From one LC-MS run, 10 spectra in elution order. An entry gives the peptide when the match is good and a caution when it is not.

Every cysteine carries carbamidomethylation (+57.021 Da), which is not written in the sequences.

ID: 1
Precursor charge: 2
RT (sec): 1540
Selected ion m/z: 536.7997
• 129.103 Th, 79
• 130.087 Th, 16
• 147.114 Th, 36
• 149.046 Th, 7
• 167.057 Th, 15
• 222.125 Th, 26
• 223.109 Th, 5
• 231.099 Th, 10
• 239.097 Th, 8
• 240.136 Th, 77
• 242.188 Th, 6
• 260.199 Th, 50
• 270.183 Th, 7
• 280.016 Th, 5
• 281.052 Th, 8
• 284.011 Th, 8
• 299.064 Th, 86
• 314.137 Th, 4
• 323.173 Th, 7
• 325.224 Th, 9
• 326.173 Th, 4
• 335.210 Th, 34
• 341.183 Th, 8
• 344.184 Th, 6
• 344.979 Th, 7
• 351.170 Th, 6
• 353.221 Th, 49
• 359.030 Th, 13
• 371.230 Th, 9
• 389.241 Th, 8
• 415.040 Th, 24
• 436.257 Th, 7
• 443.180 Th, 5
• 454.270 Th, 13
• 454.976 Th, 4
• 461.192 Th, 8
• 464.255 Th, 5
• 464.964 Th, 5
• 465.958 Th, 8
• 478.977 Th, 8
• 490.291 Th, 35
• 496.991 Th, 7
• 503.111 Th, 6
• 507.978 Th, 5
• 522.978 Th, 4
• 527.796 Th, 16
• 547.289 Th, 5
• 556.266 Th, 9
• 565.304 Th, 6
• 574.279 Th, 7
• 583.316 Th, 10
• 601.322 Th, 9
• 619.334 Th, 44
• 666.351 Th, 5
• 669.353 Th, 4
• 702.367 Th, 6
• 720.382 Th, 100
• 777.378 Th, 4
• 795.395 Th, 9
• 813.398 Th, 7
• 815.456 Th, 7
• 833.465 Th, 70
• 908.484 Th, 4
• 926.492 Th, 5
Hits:
  (-17.03)-QKLTETELK	0.99
Calculated monoisotopic mass: 1071.5812 Da | Share of listed intensity explained: 73% | Measured neutral mass: 1071.585 Da | Residues the ladder does not order: Q1-K2
Peak assignments: 147.114 y1 | 260.199 y2 | 389.241 y3 | 490.291 y4 | 619.334 y5 | 720.382 y6 | 833.465 y7 | 240.136 b2 | 353.221 b3 | 454.270 b4 | 583.316 b5 | 813.398 b7 | 926.492 b8 | 129.103 y1-H2O | 130.087 y1-NH3 | 242.188 y2-H2O | 371.230 y3-H2O | 601.322 y5-H2O | 702.367 y6-H2O | 815.456 y7-H2O | 222.125 b2-H2O | 223.109 b2-NH3 | 335.210 b3-H2O | 436.257 b4-H2O | 565.304 b5-H2O | 666.351 b6-H2O | 795.395 b7-H2O | 908.484 b8-H2O | 325.224 a3 | 527.796 prec-H2O++ | 231.099 TE internal | 326.173 LTE-H2O internal | 344.184 LTE internal | 461.192 TETE internal

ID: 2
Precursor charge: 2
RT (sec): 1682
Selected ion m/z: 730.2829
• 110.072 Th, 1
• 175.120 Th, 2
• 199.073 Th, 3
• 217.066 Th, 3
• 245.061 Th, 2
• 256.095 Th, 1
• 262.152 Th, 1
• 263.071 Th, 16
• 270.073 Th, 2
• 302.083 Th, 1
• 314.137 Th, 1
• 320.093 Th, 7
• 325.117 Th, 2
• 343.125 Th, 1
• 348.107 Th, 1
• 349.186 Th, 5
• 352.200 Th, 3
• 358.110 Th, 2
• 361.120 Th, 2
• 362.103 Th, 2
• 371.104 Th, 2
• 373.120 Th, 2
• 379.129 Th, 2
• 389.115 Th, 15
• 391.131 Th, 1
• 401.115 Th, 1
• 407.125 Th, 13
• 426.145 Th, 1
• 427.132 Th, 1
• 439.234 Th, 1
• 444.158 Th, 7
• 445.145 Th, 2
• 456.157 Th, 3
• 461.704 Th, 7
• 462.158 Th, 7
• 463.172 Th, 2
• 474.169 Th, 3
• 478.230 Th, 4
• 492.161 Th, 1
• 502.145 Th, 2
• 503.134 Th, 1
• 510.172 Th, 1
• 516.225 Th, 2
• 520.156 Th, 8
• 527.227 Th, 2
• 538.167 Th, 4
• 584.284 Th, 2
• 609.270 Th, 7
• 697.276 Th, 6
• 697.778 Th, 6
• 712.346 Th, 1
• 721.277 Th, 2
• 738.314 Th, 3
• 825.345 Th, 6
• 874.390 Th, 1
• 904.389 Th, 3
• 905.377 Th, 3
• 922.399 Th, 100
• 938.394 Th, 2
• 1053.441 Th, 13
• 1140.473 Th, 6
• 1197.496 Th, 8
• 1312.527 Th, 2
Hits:
  M(+15.99)DGSMPSEMESSR	0.99
Calculated monoisotopic mass: 1458.5425 Da | Share of listed intensity explained: 79% | Measured neutral mass: 1458.551 Da | Residues the ladder does not order: none
Peak assignments: 175.120 y1 | 262.152 y2 | 349.186 y3 | 478.230 y4 | 609.270 y5 | 738.314 y6 | 825.345 y7 | 922.399 y8 | 461.704 y8++ | 1053.441 y9 | 527.227 y9++ | 1140.473 y10 | 1197.496 y11 | 1312.527 y12 | 263.071 b2 | 320.093 b3 | 407.125 b4 | 538.167 b5 | 904.389 y8-H2O | 905.377 y8-NH3 | 199.073 b2-CH4SO | 245.061 b2-H2O | 256.095 b3-CH4SO | 302.083 b3-H2O | 343.125 b4-CH4SO | 389.115 b4-H2O | 474.169 b5-CH4SO | 520.156 b5-H2O | 379.129 a4 | 510.172 a5 | 721.277 prec-H2O++ | 314.137 PSE internal | 391.131 DGSM internal

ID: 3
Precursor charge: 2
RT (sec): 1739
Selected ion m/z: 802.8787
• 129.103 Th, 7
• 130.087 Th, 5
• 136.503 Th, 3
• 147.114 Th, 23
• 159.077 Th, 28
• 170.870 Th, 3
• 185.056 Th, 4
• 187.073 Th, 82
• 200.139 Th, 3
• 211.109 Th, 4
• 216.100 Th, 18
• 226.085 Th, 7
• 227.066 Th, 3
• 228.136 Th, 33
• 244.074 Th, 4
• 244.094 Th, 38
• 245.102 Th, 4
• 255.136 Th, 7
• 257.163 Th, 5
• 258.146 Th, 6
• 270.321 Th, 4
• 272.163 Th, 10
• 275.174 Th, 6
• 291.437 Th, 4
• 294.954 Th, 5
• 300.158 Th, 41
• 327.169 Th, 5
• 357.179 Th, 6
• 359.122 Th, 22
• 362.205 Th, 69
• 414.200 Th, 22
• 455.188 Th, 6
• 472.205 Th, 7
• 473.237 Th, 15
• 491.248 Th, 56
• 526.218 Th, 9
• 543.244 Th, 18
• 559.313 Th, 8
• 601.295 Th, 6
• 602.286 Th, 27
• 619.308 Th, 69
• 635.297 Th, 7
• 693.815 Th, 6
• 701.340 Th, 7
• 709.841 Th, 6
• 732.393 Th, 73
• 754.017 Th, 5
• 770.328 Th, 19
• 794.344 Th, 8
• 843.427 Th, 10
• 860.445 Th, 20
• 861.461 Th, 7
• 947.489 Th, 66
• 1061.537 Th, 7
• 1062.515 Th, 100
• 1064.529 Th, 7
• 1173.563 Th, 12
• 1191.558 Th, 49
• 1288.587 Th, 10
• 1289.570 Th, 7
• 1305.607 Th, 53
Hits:
  DALNEN(+0.98)SQLQESQK	0.99
Calculated monoisotopic mass: 1603.7326 Da | Share of listed intensity explained: 87% | Measured neutral mass: 1603.743 Da | Residues the ladder does not order: D1-A2
Peak assignments: 147.114 y1 | 275.174 y2 | 362.205 y3 | 491.248 y4 | 619.308 y5 | 732.393 y6 | 860.445 y7 | 947.489 y8 | 1062.515 y9 | 1191.558 y10 | 1305.607 y11 | 709.841 y12++ | 187.073 b2 | 300.158 b3 | 414.200 b4 | 543.244 b5 | 129.103 y1-H2O | 130.087 y1-NH3 | 257.163 y2-H2O | 258.146 y2-NH3 | 473.237 y4-H2O | 601.295 y5-H2O | 602.286 y5-NH3 | 843.427 y7-NH3 | 1288.587 y11-NH3 | 701.340 y12-NH3++ | 526.218 b5-NH3 | 159.077 a2 | 272.163 a3 | 200.139 LN-CO internal | 216.100 SQ internal | 226.085 NE-H2O internal | 228.136 LN internal | 244.094 NE internal | 357.179 LNE internal | 359.122 NEN(+0.98) internal | 472.205 LNEN(+0.98) internal

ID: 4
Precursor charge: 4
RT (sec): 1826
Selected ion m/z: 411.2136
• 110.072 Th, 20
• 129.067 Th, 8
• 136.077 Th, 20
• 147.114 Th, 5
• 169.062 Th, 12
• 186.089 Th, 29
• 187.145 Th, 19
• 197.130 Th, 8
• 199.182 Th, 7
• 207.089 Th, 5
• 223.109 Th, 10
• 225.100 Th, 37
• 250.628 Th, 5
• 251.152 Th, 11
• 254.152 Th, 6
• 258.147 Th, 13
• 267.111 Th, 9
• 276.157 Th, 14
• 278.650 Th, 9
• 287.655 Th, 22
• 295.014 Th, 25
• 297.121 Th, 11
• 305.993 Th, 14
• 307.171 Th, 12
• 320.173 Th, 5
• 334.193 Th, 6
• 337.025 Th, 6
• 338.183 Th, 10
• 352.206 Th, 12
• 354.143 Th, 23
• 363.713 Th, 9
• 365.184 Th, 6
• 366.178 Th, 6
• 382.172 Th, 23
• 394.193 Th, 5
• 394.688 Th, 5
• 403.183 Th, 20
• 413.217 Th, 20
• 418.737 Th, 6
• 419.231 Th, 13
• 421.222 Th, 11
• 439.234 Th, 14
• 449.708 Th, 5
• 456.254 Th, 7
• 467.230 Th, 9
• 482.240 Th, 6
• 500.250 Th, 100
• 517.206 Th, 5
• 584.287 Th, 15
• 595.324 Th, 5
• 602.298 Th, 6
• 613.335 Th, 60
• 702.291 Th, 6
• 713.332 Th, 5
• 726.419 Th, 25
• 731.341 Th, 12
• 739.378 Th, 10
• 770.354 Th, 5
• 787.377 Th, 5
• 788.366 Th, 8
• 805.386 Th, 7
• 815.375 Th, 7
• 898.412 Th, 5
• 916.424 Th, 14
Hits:
  TIHSYQ(+0.98)GQIISHEK	0.98
Calculated monoisotopic mass: 1640.8158 Da | Share of listed intensity explained: 73% | Measured neutral mass: 1640.825 Da | Residues the ladder does not order: T1-S4
Peak assignments: 147.114 y1 | 276.157 y2 | 413.217 y3 | 500.250 y4 | 250.628 y4++ | 613.335 y5 | 307.171 y5++ | 726.419 y6 | 363.713 y6++ | 456.254 y8++ | 439.234 b4 | 602.298 b5 | 731.341 b6 | 366.178 b6++ | 788.366 b7 | 394.688 b7++ | 916.424 b8 | 258.147 y2-H2O | 482.240 y4-H2O | 595.324 y5-H2O | 418.737 y7-H2O++ | 419.231 y7-NH3++ | 197.130 b2-H2O | 334.193 b3-H2O | 421.222 b4-H2O | 584.287 b5-H2O | 713.332 b6-H2O | 770.354 b7-H2O | 898.412 b8-H2O | 449.708 b8-H2O++ | 187.145 a2 | 186.089 GQ internal | 207.089 HS-H2O internal | 225.100 HS internal | 251.152 IH internal | 267.111 HE internal | 320.173 IHS-H2O internal | 338.183 IHS internal | 354.143 SHE internal | 467.230 ISHE internal | 517.206 HSYQ(+0.98) internal | 110.072 H immonium | 136.077 Y immonium

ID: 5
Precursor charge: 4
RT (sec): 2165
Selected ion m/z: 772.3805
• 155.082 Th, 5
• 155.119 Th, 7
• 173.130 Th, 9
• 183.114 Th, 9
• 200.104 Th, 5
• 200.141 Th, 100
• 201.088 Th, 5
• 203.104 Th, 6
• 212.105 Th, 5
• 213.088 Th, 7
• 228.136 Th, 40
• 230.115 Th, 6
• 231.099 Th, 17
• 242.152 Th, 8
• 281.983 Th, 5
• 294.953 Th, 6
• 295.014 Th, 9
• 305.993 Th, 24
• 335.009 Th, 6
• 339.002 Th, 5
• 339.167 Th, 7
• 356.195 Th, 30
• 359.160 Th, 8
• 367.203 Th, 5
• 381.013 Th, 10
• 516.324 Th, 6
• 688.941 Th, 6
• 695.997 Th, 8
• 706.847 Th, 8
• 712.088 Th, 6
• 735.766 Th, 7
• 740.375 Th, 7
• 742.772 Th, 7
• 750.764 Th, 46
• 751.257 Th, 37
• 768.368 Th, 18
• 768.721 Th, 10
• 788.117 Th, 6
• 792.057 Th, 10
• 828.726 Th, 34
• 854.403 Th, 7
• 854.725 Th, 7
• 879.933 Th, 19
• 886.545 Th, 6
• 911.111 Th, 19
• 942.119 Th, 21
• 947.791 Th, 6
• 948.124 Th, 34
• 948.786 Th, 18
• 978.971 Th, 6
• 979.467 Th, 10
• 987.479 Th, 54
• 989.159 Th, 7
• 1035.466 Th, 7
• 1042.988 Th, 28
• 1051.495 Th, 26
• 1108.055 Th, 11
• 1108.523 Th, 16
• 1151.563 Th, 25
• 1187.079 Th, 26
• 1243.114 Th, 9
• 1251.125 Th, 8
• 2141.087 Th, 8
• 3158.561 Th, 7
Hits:
  NLQTEQASLQSENTHFENENQKLQQK	0.90
Calculated monoisotopic mass: 3085.4701 Da | Share of listed intensity explained: 51% | Measured neutral mass: 3085.493 Da | Residues the ladder does not order: N1-L2, T4-E5, S11-E17, N18-K22, L23-K26
Peak assignments: 516.324 y4 | 987.479 y16++ | 1051.495 y17++ | 1108.055 y18++ | 1151.563 y19++ | 1187.079 y20++ | 1251.125 y21++ | 911.111 y23+++ | 228.136 b2 | 356.195 b3 | 979.467 b17++ | 978.971 y16-NH3++ | 1042.988 y17-NH3++ | 339.167 b3-NH3 | 768.368 b7-NH3 | 854.403 b8-H2O | 200.141 a2 | 200.104 QA internal | 203.104 TE-CO internal | 212.105 QT-H2O internal | 213.088 TE-H2O internal | 230.115 QT internal | 231.099 TE internal | 242.152 LQ internal | 359.160 QTE internal

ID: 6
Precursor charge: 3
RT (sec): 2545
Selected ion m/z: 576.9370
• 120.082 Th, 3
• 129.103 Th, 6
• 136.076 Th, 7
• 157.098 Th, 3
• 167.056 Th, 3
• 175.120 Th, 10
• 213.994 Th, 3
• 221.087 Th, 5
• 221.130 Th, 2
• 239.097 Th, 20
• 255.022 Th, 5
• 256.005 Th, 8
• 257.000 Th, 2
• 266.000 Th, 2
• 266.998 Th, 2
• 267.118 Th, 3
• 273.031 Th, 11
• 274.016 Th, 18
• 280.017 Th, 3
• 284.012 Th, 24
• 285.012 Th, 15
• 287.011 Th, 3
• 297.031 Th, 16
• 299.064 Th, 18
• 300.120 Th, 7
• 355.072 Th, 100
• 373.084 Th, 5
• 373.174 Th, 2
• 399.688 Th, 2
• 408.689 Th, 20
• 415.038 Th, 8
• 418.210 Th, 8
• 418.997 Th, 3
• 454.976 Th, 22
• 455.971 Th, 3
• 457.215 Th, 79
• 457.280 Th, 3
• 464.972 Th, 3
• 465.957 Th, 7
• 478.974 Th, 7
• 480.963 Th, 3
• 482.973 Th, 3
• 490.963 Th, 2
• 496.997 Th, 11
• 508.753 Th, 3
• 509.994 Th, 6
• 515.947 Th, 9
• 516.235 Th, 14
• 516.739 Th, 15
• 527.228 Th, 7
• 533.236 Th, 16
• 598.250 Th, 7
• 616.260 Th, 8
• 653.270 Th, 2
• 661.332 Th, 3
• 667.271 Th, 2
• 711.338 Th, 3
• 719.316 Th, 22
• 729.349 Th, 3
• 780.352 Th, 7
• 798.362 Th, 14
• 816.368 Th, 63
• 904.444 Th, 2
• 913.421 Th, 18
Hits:
  APSDTGSLSPPWDQDR	0.99
Calculated monoisotopic mass: 1727.7751 Da | Share of listed intensity explained: 32% | Measured neutral mass: 1727.789 Da | Residues the ladder does not order: A1-S7, Q14-D15
Peak assignments: 175.120 y1 | 418.210 y3 | 533.236 y4 | 267.118 y4++ | 719.316 y5 | 408.689 y6++ | 457.215 y7++ | 616.260 b7 | 729.349 b8 | 913.421 b10 | 399.688 y6-H2O++ | 598.250 b7-H2O | 711.338 b8-H2O | 798.362 b9-H2O | 300.120 PSD internal | 527.228 PWDQ internal

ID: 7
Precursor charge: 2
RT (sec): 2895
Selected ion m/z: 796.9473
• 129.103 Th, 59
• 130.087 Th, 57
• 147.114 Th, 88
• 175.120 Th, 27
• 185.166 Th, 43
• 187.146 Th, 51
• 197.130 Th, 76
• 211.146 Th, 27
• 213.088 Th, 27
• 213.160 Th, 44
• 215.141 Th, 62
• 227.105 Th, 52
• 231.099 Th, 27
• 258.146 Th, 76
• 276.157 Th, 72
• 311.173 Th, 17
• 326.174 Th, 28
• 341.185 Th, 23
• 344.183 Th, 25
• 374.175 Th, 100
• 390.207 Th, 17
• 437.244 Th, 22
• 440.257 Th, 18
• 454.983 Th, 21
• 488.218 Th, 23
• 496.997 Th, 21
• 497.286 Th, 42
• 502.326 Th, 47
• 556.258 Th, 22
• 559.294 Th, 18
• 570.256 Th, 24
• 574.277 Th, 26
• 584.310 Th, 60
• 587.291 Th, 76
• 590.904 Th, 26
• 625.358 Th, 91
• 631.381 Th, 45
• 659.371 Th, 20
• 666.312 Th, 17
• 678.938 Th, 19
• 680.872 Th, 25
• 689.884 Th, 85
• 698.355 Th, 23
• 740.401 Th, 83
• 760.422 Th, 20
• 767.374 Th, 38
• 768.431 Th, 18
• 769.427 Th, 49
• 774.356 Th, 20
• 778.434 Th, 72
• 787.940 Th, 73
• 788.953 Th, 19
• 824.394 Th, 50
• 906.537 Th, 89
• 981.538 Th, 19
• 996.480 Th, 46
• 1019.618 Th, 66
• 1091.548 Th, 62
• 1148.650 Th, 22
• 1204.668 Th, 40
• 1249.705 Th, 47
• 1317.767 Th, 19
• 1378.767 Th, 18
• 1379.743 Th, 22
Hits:
  LTETELKFELLEK	0.99
Calculated monoisotopic mass: 1591.8709 Da | Share of listed intensity explained: 59% | Measured neutral mass: 1591.880 Da | Residues the ladder does not order: F8-E9
Peak assignments: 147.114 y1 | 276.157 y2 | 502.326 y4 | 778.434 y6 | 906.537 y7 | 1019.618 y8 | 1148.650 y9 | 1249.705 y10 | 625.358 y10++ | 1378.767 y11 | 689.884 y11++ | 740.401 y12++ | 215.141 b2 | 344.183 b3 | 574.277 b5 | 1091.548 b9 | 1204.668 b10 | 659.371 b11++ | 129.103 y1-H2O | 130.087 y1-NH3 | 258.146 y2-H2O | 760.422 y6-H2O | 680.872 y11-H2O++ | 197.130 b2-H2O | 326.174 b3-H2O | 556.258 b5-H2O | 187.146 a2 | 787.940 prec-H2O++ | 213.088 TE-H2O internal | 231.099 TE internal | 390.207 FEL internal

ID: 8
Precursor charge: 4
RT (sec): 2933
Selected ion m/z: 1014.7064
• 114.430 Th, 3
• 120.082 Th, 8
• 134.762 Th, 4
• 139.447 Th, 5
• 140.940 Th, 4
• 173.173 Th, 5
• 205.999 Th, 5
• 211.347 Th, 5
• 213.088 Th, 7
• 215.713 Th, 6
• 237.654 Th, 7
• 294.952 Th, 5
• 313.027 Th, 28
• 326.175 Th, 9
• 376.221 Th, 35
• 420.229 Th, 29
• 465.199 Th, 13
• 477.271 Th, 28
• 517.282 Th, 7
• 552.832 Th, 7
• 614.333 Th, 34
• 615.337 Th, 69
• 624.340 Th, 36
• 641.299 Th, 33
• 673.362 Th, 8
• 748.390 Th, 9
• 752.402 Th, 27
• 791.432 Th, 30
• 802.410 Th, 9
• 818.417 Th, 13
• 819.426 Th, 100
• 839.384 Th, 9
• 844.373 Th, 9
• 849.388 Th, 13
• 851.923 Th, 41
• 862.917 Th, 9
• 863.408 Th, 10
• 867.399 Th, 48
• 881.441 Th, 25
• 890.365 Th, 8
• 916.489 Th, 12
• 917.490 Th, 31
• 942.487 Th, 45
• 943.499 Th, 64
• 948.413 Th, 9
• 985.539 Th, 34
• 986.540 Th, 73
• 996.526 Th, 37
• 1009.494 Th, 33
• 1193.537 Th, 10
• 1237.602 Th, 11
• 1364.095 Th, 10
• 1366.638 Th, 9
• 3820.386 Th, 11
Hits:
  EREPEPEPVEANSEESDSVFSENTEDLQEQFTTQK at M+1	0.80
  EREPEPEPVEAN(+0.98)SEESDSVFSENTEDLQEQFTTQK	0.05
Measured neutral mass: 4054.796 Da (M+1 peak)
Peak assignments (top candidate): 376.221 y3 | 477.271 y4 | 624.340 y5 | 752.402 y6 | 881.441 y7 | 1009.494 y8 | 1237.602 y10 | 1366.638 y11 | 641.299 b5 | 867.399 b7 | 849.388 b7-H2O | 326.175 EPV internal | 120.082 F immonium

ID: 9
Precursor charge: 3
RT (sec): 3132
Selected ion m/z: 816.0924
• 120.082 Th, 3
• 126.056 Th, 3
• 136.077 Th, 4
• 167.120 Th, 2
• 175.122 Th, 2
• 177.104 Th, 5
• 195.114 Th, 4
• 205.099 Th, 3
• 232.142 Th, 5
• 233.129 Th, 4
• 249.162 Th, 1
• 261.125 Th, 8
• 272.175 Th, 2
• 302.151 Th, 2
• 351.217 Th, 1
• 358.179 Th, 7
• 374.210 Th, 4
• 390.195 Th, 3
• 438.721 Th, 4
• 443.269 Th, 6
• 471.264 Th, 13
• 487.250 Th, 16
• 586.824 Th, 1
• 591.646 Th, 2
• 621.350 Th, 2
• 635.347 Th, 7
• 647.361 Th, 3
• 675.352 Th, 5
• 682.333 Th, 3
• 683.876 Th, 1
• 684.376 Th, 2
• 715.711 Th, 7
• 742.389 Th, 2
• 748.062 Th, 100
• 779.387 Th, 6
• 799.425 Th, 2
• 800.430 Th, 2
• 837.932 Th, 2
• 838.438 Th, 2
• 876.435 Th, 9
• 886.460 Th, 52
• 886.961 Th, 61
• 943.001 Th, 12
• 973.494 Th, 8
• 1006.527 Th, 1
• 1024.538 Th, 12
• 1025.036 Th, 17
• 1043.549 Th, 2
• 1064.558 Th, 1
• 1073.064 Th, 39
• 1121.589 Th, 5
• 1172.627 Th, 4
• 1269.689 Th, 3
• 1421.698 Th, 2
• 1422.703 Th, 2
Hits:
  GFPPYLPPRPGFFPPPPHSEGR	0.98
Calculated monoisotopic mass: 2445.2382 Da | Share of listed intensity explained: 91% | Measured neutral mass: 2445.255 Da | Residues the ladder does not order: G1-F2, P8-R9, P10-F13, P17-S19
Peak assignments: 175.122 y1 | 232.142 y2 | 682.333 y6 | 779.387 y7 | 390.195 y7++ | 876.435 y8 | 438.721 y8++ | 973.494 y9 | 487.250 y9++ | 1421.698 y13 | 837.932 y15++ | 886.460 y16++ | 943.001 y17++ | 1024.538 y18++ | 1073.064 y19++ | 715.711 y19+++ | 1121.589 y20++ | 748.062 y20+++ | 205.099 b2 | 302.151 b3 | 675.352 b6 | 1043.549 b19++ | 1064.558 y19-NH3++ | 177.104 a2 | 647.361 a6 | 167.120 PP-CO internal | 195.114 PP internal | 233.129 PY-CO internal | 261.125 PY internal | 351.217 PPR internal | 358.179 PPY internal | 374.210 PYL internal | 471.264 PPYL internal | 120.082 F immonium | 136.077 Y immonium | 838.438 y15++ M+1 | 886.961 y16++ M+1 | 1025.036 y18++ M+1 | 1422.703 y13 M+1

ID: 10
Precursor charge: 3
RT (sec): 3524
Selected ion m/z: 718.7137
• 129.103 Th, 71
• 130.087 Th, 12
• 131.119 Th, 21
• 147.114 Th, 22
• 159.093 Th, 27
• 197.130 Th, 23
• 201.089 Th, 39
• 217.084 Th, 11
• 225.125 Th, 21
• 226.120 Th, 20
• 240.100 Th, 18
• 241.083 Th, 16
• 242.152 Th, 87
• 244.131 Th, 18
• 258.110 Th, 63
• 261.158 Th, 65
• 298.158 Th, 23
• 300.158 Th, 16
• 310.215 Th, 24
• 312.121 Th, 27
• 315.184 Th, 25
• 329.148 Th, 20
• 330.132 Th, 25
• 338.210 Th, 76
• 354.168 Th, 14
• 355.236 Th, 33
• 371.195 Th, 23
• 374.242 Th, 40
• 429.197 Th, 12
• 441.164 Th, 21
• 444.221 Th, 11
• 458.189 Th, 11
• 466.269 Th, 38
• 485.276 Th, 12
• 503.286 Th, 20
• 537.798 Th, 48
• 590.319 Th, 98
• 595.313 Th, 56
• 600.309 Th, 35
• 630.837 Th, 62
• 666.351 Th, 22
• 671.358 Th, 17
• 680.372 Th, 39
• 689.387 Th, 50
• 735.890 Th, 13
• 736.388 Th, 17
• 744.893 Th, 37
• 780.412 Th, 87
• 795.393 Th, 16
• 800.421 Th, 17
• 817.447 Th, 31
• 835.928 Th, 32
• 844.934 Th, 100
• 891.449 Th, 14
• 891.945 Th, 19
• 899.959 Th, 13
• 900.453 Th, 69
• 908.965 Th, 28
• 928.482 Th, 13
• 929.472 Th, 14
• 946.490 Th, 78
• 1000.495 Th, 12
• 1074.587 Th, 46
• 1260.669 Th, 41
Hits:
  (-17.03)-QLLQEAEVWKEQVSELNK	0.99
Calculated monoisotopic mass: 2153.1004 Da | Share of listed intensity explained: 89% | Measured neutral mass: 2153.119 Da | Residues the ladder does not order: Q1-L2
Peak assignments: 147.114 y1 | 261.158 y2 | 374.242 y3 | 503.286 y4 | 590.319 y5 | 689.387 y6 | 817.447 y7 | 946.490 y8 | 1074.587 y9 | 537.798 y9++ | 1260.669 y10 | 630.837 y10++ | 680.372 y11++ | 744.893 y12++ | 780.412 y13++ | 844.934 y14++ | 908.965 y15++ | 225.125 b2 | 338.210 b3 | 466.269 b4 | 595.313 b5 | 666.351 b6 | 795.393 b7 | 129.103 y1-H2O | 130.087 y1-NH3 | 244.131 y2-NH3 | 485.276 y4-H2O | 800.421 y7-NH3 | 928.482 y8-H2O | 929.472 y8-NH3 | 735.890 y12-H2O++ | 835.928 y14-H2O++ | 899.959 y15-H2O++ | 900.453 y15-NH3++ | 197.130 a2 | 310.215 a3 | 201.089 EA internal | 217.084 SE internal | 240.100 QE-H2O internal | 242.152 LQ internal | 258.110 QE internal | 300.158 AEV internal | 312.121 EAE-H2O internal | 315.184 WK internal | 329.148 QEA internal | 330.132 EAE internal | 355.236 LLQ internal | 371.195 LQE internal | 458.189 QEAE internal | 159.093 W immonium | 736.388 y12-H2O++ M+1

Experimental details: Species: Homo sapiens. The digestion used trypsin. Fragmentation method: HCD.